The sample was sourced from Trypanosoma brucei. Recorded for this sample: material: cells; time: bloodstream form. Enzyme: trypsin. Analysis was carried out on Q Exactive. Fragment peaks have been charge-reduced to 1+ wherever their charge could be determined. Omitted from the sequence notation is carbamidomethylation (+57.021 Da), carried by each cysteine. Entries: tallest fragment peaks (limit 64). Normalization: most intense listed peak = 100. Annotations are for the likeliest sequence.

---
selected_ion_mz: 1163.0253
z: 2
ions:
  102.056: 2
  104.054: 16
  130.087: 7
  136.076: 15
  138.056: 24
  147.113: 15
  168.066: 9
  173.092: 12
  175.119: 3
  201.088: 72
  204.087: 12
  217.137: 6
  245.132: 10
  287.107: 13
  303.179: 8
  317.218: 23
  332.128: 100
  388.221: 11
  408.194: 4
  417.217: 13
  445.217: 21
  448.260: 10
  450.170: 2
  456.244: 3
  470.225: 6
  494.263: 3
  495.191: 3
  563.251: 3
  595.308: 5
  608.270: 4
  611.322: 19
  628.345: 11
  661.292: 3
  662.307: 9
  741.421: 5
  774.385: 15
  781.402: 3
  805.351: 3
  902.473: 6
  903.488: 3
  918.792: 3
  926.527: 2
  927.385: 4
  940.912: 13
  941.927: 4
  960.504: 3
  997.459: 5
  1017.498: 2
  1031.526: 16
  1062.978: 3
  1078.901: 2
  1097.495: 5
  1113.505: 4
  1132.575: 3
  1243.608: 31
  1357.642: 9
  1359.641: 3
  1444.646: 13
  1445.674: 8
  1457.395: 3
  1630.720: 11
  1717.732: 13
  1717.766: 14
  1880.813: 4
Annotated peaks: 147.113 [y1 +K] | 317.218 [y3 +GI] | 448.260 [y4 +M] | 611.322 [y5 +Y] | 774.385 [y6 +Y] | 902.473 [y7 +K] | 1031.526 [y8 +E] | 1243.608 [y10 +PD] | 1357.642 [y11 +N] | 1630.720 [y14 +GES] | 1717.766 [y15 +S] | 1880.813 [y16 +Y] | 940.912 [y16^2+] | 997.459 [y17^2+ +L] | 1062.978 [y18^2+ +M] | 201.088 [b2 +AE] | 332.128 [b3 +M] | 445.217 [b4 +L] | 608.270 [b5 +Y] | 130.087 [y1-NH3] | 173.092 [a2] | 417.217 [a4] | 217.137 [int ML-CO] | 245.132 [int ML] | 408.194 [int MLY] | 470.225 [int PDEK] | 102.056 [imm(E)] | 104.054 [imm(M)] | 136.076 [imm(Y)]
Suggested sequence: AEMLYSGESNPDEKYYMGIK (confident, 99%)
Calculated mass: 2324.0341 Da | Explained intensity: 70% | From protein: Elongation factor 2 (Tb10.70.2650, Q38BE4) | Position in protein: 351-370 | Protein's organism: Trypanosoma brucei | Precursor neutral mass: 2324.036 Da